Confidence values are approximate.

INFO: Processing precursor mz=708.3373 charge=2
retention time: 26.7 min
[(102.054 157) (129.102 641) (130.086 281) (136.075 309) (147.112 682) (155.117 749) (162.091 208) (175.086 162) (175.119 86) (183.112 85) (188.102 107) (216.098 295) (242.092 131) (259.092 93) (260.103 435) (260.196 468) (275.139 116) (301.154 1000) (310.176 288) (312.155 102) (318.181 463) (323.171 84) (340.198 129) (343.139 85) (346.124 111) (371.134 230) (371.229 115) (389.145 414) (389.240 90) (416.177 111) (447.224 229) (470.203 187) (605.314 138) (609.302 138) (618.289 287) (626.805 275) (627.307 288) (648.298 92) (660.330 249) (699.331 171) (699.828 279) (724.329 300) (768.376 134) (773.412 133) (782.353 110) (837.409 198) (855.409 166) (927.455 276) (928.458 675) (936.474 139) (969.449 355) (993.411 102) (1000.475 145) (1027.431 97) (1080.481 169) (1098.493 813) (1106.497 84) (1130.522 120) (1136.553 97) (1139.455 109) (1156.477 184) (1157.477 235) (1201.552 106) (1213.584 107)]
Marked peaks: y1 +K 147.112, y2 +I 260.196, y3 +E 389.240, y5 +SE 605.314, y6 +Y 768.376, y7 +S 855.409, y8 +N 969.449, y9 +E 1098.493, b2 +(+26)-YK 318.181, b3 +E 447.224, b5 +NS 648.298, b8 +YSE 1027.431, b9 +E 1156.477, y1-H2O 129.102, y1-NH3 130.086, y3-H2O 371.229, y9-H2O 1080.481, b2-NH3 301.154, b9-NH3 1139.455, a1 162.091, parent-H2O^2+ 699.331, parent-NH3^2+ 699.828, internal-EE 259.092, internal-SEE 346.124, imm. E 102.054, imm. Y 136.075, b9 isotope 1157.477
Best hit: (+26)-YKENSYSEEIK - very likely
Precursor error: -1.1 ppm
Explained intensity: 51%
Backbone bonds with an ion: 8 of 10
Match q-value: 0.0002
Precursor neutral mass: 1414.660 Da

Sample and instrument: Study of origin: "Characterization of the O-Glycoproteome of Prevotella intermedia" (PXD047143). Species: Prevotella intermedia ATCC 25611 = DSM 20706. Conditions of this sample: strain: ATCC 25611. The protein sample was treated with trypsin for digestion. The measurements were made on Orbitrap Fusion Lumos.